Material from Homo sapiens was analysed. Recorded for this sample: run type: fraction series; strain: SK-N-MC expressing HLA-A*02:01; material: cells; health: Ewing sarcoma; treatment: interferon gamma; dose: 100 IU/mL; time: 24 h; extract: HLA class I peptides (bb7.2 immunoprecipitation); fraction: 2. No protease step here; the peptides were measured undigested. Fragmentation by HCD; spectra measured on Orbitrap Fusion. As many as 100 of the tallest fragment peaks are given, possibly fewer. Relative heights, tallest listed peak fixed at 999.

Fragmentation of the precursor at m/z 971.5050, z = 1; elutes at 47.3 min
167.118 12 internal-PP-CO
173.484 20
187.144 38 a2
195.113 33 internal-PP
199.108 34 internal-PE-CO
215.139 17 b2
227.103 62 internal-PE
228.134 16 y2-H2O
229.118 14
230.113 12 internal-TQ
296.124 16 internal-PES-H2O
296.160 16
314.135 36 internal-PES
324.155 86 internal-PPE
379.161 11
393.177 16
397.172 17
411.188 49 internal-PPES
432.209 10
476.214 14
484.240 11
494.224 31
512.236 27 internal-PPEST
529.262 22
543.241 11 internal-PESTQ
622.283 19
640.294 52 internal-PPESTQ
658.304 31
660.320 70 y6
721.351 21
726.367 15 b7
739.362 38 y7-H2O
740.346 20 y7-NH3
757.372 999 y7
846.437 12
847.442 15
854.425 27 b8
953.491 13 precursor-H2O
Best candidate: TLPPESTQV (prob. 99%)
PTMs: none | Chemical formula: C42H70N10O16 | Matched intensity: 86% | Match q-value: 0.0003 | From protein: Deoxyhypusine synthase (DHPS, P49366) | Position in protein: 23-31 | Protein's organism: Homo sapiens | Precursor neutral mass: 970.498 Da | Residues the ladder does not order: T1-L2, P4-T7